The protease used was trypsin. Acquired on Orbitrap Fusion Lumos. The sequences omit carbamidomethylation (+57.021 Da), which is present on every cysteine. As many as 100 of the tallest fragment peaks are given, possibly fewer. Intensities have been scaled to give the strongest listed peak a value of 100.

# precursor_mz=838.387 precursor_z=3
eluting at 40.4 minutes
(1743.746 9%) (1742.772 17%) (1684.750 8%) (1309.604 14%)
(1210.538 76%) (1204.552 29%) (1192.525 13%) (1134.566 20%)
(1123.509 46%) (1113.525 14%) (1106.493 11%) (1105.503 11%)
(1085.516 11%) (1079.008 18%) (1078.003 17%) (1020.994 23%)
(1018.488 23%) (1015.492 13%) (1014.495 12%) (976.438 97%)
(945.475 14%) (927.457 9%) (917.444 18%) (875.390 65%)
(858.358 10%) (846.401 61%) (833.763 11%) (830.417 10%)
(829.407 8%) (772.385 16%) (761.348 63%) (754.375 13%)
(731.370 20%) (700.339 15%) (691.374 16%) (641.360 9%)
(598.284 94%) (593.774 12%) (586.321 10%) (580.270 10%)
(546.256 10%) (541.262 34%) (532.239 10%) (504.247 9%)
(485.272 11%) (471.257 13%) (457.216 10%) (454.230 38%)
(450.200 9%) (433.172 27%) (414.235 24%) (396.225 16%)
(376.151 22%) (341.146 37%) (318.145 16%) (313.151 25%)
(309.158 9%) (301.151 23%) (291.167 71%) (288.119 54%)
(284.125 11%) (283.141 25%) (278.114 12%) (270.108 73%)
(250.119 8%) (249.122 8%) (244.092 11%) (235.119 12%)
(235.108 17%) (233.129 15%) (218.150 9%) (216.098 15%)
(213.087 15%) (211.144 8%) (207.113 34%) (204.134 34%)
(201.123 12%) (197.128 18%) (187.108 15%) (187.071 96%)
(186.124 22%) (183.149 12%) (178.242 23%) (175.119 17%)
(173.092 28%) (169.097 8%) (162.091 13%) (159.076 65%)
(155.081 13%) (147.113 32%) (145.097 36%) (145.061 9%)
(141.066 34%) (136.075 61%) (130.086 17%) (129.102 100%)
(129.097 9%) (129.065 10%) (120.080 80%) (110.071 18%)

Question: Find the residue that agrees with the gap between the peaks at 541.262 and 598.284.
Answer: Gap of 57.022 observed, consistent with residue mass 57.021 for glycine (G).

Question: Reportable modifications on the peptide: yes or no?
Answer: Yes. Modification(s): deamidation on N5.

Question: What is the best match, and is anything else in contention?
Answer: GETAN(deam)GKIGPYDVSFTNYGSYSGK
Estimated probability: 0.85
Other contenders: none of these, probability 0.15

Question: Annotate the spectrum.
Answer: 129.102 [y1-H2O] | 976.438 [y9] | 187.071 [b2] | 598.284 [y6] | 120.080 [imm. F] | 1210.538 [y11] | 270.108 [b3-H2O] | 291.167 [y3] | 159.076 [a2] | 875.390 [y8] | 761.348 [y7] | 136.075 [imm. Y] | 288.119 [b3] | 1123.509 [y10] | 454.230 [y4] | 341.146 [b4-H2O] | 145.097 [int(TA-CO)] | 541.262 [y5] | 204.134 [y2] | 207.113 [int(SF-CO)] | 147.113 [y1] | 1204.552 [b12] | 173.092 [int(TA)] | 433.172 [int(GPYD)] | 414.235 [int(N(deam)GKI)] | 301.151 [int(N(deam)GK)] | 376.151 [int(PYD)] | 186.124 [y2-H2O] | 1078.003 [y20++] | 235.108 [int(SF)] | 130.086 [y1-NH3] | 772.385 [b8] | 318.145 [int(GPY)] | 187.108 [y2-NH3] | 216.098 [int(TN)] | 1113.525 [y21++] | 1309.604 [y12] | 1192.525 [y11-H2O] | 155.081 [int(GP)] | 754.375 [b8-H2O] | 278.114 [int(NY)] | 593.774 [b12-H2O++] | 244.092 [int(AN(deam)G)] | 1105.503 [y10-H2O] | 858.358 [y8-NH3] | 580.270 [y6-H2O] | 450.200 [int(SFTN)] | 145.061 [int(GS)] | 250.119 [int(NY-CO)] | 249.122 [int(FT)] | 829.407 [b9] | 1684.750 [y15]